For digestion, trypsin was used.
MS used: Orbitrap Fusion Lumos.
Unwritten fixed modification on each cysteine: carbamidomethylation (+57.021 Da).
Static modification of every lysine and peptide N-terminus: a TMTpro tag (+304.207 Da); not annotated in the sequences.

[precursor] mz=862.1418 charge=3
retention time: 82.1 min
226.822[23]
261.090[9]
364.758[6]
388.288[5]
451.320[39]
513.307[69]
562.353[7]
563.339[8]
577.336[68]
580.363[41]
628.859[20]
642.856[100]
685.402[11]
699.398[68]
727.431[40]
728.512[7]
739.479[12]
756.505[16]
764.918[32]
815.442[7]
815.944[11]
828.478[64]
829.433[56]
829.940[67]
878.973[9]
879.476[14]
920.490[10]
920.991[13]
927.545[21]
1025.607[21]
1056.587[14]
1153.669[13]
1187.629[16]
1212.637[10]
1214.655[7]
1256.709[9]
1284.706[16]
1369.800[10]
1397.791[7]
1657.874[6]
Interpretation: RPVVPGDQMIMEVTFEK - 0.99
Mods: only the fixed ones; Calculated mass: 2583.4050 Da; Mass error: -0.6 ppm; Bonds covered: 11 of 16; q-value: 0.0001; Order not shown by the fragments: R1-V4, P5-D7
Fragment matches: 451.320 = y1; 580.363 = y2; 727.431 = y3; 828.478 = y4; 927.545 = y5; 1056.587 = y6; 1187.629 = y7; 756.505 = b4; 1025.607 = b7; 513.307 = b7^2+; 1153.669 = b8; 577.336 = b8^2+; 1284.706 = b9; 642.856 = b9^2+; 1397.791 = b10; 699.398 = b10^2+; 764.918 = b11^2+; 1657.874 = b12; 829.433 = b12^2+; 878.973 = b13^2+; 562.353 = y2-H2O; 563.339 = y2-NH3; 739.479 = b4-NH3; 920.490 = b14-H2O^2+; 920.991 = b14-NH3^2+; 728.512 = a4; 1256.709 = a9; 1369.800 = a10; 261.090 = int. ME; 829.940 = b12^2+ iso1; 879.476 = b13^2+ iso1